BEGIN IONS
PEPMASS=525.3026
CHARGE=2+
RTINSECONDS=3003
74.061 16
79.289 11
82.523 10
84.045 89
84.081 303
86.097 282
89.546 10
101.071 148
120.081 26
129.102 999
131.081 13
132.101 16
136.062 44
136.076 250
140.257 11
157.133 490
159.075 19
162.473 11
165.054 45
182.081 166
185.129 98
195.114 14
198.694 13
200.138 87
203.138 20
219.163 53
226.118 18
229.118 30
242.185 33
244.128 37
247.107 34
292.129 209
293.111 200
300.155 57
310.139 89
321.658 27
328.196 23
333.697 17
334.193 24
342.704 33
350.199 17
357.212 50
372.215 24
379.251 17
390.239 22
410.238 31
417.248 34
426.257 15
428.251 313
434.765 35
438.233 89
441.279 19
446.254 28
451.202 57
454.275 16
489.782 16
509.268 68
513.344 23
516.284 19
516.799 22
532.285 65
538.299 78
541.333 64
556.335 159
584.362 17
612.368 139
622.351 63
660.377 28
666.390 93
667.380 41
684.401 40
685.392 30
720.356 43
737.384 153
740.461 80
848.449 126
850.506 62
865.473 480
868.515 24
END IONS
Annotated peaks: {"182.081": "y(1) +Y", "310.139": "y(2) +Q", "438.233": "y(3) +K", "509.268": "y(4) +A", "622.351": "y(5) +L", "737.384": "y(6) +D", "865.473": "y(7) +K", "489.782": "y(8)++ +L", "185.129": "b(2) +AL", "428.251": "b(4) +KD", "541.333": "b(5) +L", "612.368": "b(6) +A", "740.461": "b(7) +K", "868.515": "b(8) +Q", "434.765": "b(8)++", "292.129": "y(2)-H2O", "293.111": "y(2)-NH3", "720.356": "y(6)-NH3", "848.449": "y(7)-NH3", "410.238": "b(4)-H2O", "850.506": "b(8)-H2O", "426.257": "b(8)-NH3++", "157.133": "a(2)", "200.138": "int. AK", "229.118": "int. DL", "242.185": "int. LK", "244.128": "int. KD", "300.155": "int. DLA", "328.196": "int. AKQ", "357.212": "int. LKD", "441.279": "int. LAKQ", "84.045": "Imm-Q-NH3", "84.081": "Imm-K-NH3", "86.097": "Imm-L/I", "101.071": "Imm-Q", "136.076": "Imm-Y"}
Interpretation: ALKDLAKQY
ID confidence: 99%
Mods: none
Elemental formula: C48H80N12O14
Error: -1.0 ppm
Protein's organism: Homo sapiens

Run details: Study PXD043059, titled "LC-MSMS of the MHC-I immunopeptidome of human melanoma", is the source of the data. This sample is of Homo sapiens origin. The sample: extract: MHC class I immunoprecipitated peptides. The peptides were not produced by a protease digestion step. Which instrument? orbitrap.